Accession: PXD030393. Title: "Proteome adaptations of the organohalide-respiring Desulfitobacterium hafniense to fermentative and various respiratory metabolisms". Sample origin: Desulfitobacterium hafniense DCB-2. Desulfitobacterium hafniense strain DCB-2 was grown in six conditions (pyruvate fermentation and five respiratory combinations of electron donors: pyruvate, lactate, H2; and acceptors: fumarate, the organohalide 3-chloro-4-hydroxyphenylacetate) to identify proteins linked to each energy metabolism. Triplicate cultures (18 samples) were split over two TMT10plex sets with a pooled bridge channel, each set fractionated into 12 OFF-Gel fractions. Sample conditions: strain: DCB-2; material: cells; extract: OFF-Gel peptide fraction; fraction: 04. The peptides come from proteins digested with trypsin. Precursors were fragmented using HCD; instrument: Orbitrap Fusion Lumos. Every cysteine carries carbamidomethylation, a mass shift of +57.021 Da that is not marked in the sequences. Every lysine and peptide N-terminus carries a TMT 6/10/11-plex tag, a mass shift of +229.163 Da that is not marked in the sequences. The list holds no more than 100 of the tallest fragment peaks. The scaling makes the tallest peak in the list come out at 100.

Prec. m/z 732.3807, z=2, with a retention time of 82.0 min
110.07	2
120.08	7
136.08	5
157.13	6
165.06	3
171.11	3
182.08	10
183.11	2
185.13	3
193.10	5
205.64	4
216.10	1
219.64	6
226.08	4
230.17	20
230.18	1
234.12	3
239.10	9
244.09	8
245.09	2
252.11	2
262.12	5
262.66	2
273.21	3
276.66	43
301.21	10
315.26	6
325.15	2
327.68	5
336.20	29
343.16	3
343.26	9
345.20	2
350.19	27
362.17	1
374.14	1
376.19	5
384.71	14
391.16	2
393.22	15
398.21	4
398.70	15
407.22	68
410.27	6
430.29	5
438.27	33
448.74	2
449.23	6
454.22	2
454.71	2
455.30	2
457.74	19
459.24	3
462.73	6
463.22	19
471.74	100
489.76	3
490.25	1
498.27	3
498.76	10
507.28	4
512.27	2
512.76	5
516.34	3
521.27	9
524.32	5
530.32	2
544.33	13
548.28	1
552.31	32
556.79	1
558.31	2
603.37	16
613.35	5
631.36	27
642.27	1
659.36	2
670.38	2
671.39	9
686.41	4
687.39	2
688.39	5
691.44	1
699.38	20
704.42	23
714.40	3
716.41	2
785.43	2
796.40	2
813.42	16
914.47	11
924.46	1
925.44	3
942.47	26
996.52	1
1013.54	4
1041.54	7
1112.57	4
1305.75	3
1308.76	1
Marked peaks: 182.08 [y1 +Y] | 239.10 [y2 +G] | 301.21 [b1 +A] | 438.27 [b2 +H] | 552.31 [b3 +N] | 699.38 [b4 +F] | 813.42 [b5 +N] | 407.22 [b5^2] | 942.47 [b6 +E] | 471.74 [b6^2] | 1041.54 [b7 +V] | 521.27 [b7^2] | 1112.57 [b8 +A] | 556.79 [b8^2] | 796.40 [b5-NH3] | 398.21 [b5-H2O^2] | 398.70 [b5-NH3^2] | 924.46 [b6-H2O] | 925.44 [b6-NH3] | 462.73 [b6-H2O^2] | 463.22 [b6-NH3^2] | 512.27 [b7-H2O^2] | 512.76 [b7-NH3^2] | 548.28 [b8-NH3^2] | 273.21 [a1] | 410.27 [a2] | 524.32 [a3] | 671.39 [a4] | 785.43 [a5] | 914.47 [a6] | 1013.54 [a7] | 157.13 [int AL-CO] | 171.11 [int VA] | 185.13 [int AL] | 216.10 [int NE-CO] | 226.08 [int NE-H2O] | 234.12 [int NF-CO] | 244.09 [int NE] | 252.11 [int HN] | 262.12 [int NF] | 325.15 [int NEV-H2O] | 343.16 [int NEV] | 391.16 [int FNE] | 110.07 [imm(H)] | 120.08 [imm(F)] | 136.08 [imm(Y)] | 230.17 [tag ion]
Likeliest peptide: AHNFNEVALGY, 0.99
Modified residues: only the fixed ones | Theoretical neutral mass: 1462.7408 Da | Matched intensity: 59% | Backbone bonds with an ion: 10 of 10 | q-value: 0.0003 | Residues the ladder does not order: none